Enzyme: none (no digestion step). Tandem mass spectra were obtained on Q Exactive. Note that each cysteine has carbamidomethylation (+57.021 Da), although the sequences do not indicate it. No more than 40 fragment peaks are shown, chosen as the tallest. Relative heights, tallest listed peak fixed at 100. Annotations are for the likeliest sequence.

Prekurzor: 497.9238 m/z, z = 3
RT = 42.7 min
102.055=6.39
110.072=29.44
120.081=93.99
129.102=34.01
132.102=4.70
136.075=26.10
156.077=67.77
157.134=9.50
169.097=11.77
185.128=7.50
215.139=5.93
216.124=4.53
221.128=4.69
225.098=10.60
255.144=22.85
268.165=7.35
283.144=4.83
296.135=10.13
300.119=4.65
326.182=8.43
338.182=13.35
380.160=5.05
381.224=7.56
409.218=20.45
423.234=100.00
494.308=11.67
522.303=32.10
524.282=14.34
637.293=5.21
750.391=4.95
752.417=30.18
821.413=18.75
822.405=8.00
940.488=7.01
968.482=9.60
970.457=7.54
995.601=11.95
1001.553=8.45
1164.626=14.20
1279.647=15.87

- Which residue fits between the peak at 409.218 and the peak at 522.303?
  Gap 113.085: leucine or isoleucine (L/I), residue mass 113.084.

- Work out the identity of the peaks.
  110.072 [imm H], 120.081 [imm F], 156.077 [y1], 157.134 [a2], 169.097 [int PA], 185.128 [b2], 225.098 [int SH], 255.144 [y2], 268.165 [int PAV], 296.135 [int ASH], 300.119 [int PSD], 326.182 [y3], 338.182 [int SHL], 381.224 [a4], 409.218 [b4], 423.234 [y4], 494.308 [a5], 522.303 [b5], 524.282 [y5], 821.413 [b8], 940.488 [a9], 968.482 [b9], 970.457 [y9]

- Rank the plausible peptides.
  LASHLPSDFTPAVH - 99%

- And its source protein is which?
  Hemoglobin subunit alpha (HBA, P01966, Bos taurus), residues 110 to 123.

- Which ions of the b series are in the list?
  b2, b4, b5, b8 and b9.